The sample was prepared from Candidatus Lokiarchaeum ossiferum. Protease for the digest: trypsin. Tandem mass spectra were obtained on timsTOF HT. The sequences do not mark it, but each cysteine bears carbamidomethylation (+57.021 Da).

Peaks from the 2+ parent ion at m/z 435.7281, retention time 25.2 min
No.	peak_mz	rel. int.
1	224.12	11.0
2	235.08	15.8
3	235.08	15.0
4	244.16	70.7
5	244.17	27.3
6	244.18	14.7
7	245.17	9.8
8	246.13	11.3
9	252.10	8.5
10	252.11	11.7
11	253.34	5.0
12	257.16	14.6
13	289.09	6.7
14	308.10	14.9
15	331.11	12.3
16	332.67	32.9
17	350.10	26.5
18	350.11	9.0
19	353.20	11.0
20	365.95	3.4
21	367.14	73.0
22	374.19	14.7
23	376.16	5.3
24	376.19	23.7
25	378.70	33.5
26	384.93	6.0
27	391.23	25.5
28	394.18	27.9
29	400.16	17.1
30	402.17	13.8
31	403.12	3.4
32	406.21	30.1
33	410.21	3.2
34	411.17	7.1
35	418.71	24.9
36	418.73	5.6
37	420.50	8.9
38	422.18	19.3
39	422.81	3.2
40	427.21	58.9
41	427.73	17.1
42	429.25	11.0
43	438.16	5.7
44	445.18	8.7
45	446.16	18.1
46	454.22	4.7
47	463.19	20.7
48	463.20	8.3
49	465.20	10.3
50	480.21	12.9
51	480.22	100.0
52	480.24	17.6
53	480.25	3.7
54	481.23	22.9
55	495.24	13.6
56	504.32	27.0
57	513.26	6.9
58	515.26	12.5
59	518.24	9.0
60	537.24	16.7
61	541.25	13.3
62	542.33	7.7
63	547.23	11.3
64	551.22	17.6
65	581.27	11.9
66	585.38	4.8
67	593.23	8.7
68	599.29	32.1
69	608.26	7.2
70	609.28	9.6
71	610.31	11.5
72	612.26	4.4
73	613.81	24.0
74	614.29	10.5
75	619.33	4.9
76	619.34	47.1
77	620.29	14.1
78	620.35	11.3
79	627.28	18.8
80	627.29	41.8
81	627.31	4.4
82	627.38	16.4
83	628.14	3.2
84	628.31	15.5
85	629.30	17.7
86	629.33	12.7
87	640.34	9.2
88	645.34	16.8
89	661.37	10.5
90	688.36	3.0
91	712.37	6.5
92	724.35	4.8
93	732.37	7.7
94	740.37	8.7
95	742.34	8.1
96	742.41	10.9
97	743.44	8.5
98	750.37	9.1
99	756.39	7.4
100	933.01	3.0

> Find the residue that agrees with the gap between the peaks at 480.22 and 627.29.
For a gap of 147.07, the match is phenylalanine (F), with residue mass 147.07.

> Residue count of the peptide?
Residue count: 7.

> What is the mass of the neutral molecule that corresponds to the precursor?
First m/z − 1.00728, then × 2: 869.442 Da.

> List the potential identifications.
NHDLFPK
Reliability: confident, 99%

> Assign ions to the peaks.
  235.08 b2-NH3
  350.11 b3-NH3
  367.14 b3
  378.70 y6++
  427.21 precursor-NH3++
  463.19 b4-NH3
  480.22 b4
  504.32 y4
  599.29 a5
  609.28 b5-H2O
  619.34 y5
  627.29 b5
  724.35 b6

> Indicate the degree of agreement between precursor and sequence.
Since the calculated m/z is 435.7271, the error works out to +2.4 ppm.

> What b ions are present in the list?
b3, b4, b5 and b6.